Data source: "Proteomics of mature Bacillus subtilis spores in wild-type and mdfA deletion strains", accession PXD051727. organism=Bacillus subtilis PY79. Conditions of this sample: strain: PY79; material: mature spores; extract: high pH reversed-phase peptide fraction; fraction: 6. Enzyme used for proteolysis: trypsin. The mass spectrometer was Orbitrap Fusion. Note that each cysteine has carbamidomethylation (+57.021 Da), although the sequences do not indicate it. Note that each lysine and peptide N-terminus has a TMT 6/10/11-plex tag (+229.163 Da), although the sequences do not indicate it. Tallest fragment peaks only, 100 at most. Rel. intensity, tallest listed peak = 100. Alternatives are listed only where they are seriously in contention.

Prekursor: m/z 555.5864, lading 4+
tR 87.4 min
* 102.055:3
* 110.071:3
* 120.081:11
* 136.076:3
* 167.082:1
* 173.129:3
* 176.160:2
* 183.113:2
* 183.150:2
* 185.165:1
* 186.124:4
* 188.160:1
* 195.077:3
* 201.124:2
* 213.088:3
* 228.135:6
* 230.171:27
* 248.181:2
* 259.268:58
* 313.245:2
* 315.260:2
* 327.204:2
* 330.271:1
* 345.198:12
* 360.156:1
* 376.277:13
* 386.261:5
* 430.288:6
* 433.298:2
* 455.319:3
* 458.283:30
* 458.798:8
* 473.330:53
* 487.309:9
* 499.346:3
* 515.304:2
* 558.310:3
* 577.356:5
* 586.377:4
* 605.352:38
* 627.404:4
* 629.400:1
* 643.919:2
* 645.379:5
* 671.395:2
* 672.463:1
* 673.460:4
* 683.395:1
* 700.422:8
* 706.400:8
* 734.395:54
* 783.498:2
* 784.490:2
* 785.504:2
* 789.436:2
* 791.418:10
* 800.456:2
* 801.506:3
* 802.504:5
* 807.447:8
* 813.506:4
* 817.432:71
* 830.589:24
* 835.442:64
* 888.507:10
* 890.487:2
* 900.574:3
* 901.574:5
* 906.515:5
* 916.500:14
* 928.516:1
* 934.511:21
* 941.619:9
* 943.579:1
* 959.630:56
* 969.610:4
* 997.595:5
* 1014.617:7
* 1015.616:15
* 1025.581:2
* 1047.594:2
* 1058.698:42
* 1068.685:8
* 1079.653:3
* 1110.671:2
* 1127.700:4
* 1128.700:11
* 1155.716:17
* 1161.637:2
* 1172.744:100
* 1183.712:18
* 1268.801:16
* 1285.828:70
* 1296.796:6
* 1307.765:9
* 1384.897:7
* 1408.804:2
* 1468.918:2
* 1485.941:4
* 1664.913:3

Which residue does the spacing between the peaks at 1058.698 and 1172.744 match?
The step is 114.046; asparagine (N) has residue mass 114.043 and matches it.

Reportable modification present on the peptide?
No modifications to list.

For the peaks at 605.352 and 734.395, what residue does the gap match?
The spacing of 129.043 matches glutamate (E), whose residue mass is 129.043.

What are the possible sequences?
- DLFETVLNVEKPK (99%)

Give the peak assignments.
- y1, 376.277
- y2, 473.330
- y3, 830.589
- y4, 959.630
- y5, 1058.698
- y6, 1172.744
- y7, 1285.828
- y8, 1384.897
- y9, 1485.941
- b1, 345.198
- b2, 458.283
- b3, 605.352
- b4, 734.395
- b5, 835.442
- b6, 934.511
- b7, 1047.594
- b8, 1161.637
- y2-H2O, 455.319
- y4-H2O, 941.619
- y6-NH3, 1155.716
- y7-NH3, 1268.801
- y9-NH3, 1468.918
- b5-H2O, 817.432
- b6-H2O, 916.500
- a2, 430.288
- a3, 577.356
- a4, 706.400
- a5, 807.447
- a6, 906.515
- int(TV-CO), 173.129
- int(TV-H2O), 183.113
- int(TV), 201.124
- int(LN), 228.135
- int(VLN), 327.204
- int(EK), 487.309
- int(VEK), 586.377
- int(NVEK), 700.422
- immonium E, 102.055
- immonium F, 120.081
- intact tag, 230.171

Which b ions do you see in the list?
b1, b2, b3, b4, b5, b6, b7 and b8.

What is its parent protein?
Glucose-6-phosphate isomerase (pgi, P80860), residues 323 to 335.

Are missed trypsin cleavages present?
No missed sites.

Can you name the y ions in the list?
y1, y2, y3, y4, y5, y6, y7, y8 and y9.